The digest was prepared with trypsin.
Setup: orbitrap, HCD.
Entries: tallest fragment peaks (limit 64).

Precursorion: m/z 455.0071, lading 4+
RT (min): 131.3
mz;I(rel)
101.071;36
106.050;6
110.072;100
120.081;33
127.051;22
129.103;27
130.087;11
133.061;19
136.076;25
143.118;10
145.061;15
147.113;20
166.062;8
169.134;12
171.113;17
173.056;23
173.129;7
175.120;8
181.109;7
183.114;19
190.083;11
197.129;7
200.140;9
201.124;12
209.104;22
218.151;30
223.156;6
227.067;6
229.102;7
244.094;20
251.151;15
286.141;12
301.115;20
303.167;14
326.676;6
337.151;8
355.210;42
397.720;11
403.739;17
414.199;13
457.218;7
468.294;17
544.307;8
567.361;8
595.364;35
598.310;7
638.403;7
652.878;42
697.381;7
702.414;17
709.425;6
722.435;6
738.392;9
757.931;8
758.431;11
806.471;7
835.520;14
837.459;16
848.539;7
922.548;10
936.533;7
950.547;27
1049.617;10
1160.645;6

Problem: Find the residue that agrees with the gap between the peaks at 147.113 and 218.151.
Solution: The difference is 71.038, which corresponds to alanine (A), residue mass 71.037.

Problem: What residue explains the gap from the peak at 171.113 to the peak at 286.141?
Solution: Taking the difference yields 115.028, in agreement with aspartate (D), residue mass 115.027.

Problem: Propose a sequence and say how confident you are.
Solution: LGDQVDGQRPLAVIHAK
Reliability: 99%

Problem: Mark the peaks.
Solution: 110.072 imm. H, 652.878 y12++, 355.210 y3+, 101.071 imm. Q, 595.364 y11++, 218.151 y2+, 129.103 y1-H2O+, 173.056 int. GD, 209.104 int. HA, 147.113 y1+, 301.115 int. GDQ, 244.094 int. DQ, 171.113 b2+, 702.414 y13++, 468.294 y4+, 251.151 int. IH, 145.061 int. GD-CO, 414.199 b4+, 286.141 b3+, 201.124 y2-NH3+, 758.431 y14-NH3++ 13C, 130.087 y1-NH3+, 143.118 a2+, 200.140 y2-H2O+, 757.931 y14-NH3++, 567.361 y5+, 848.539 y8+, 457.218 int. DGQR, 181.109 int. HA-CO, 638.403 y6+, 223.156 int. IH-CO

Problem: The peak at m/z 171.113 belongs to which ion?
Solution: The peak at m/z 171.113 belongs to b2+, i.e. the first 2 residues (LG), charge 1+.